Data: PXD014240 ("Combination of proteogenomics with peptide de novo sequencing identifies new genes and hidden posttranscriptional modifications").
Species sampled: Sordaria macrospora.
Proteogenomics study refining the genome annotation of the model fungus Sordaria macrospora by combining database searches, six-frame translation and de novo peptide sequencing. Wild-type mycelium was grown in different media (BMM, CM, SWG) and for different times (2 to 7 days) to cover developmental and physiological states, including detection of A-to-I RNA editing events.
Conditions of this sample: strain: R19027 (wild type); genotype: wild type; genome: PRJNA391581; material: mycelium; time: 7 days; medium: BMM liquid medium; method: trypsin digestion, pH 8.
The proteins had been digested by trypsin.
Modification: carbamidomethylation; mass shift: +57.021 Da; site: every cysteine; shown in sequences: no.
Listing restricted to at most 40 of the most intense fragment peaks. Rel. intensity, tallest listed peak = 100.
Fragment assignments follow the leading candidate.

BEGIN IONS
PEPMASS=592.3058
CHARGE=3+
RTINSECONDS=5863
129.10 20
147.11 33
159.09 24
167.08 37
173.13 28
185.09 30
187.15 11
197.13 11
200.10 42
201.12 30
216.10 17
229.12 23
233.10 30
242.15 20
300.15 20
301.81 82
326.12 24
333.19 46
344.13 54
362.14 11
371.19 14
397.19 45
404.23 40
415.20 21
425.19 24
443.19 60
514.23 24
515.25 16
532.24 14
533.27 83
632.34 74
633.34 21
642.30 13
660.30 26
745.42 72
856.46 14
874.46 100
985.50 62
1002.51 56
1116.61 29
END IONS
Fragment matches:
mz,ion
147.11,y1
333.19,y2
404.23,y3
533.27,y4
632.34,y5
745.42,y6
874.46,y7
1002.51,y8
362.14,b3
532.24,b5
660.30,b6
129.10,y1-H2O
856.46,y7-H2O
985.50,y8-NH3
344.13,b3-H2O
443.19,b4-H2O
514.23,b5-H2O
642.30,b6-H2O
233.10,a2
173.13,TV-CO internal
200.10,AQ internal
201.12,TV internal
229.12,VE internal
242.15,QI internal
300.15,VEA internal
371.19,IQE internal
159.09,Imm-W
Candidates, best first:
#1 EMTVAQIQELVEAWK | almost certain, 99%
Theoretical neutral mass: 1773.8971 Da
Share of listed intensity explained: 74%
Cleavages seen: 11 of 14
Source protein: NADH:flavin oxidoreductase/NADH oxidase N-terminal domain-containing protein (SMACR_05194, A0A8S8ZVW4)
Precursor neutral mass: 1773.896 Da
Residues whose order the peaks leave open: E1-T3, V4-A5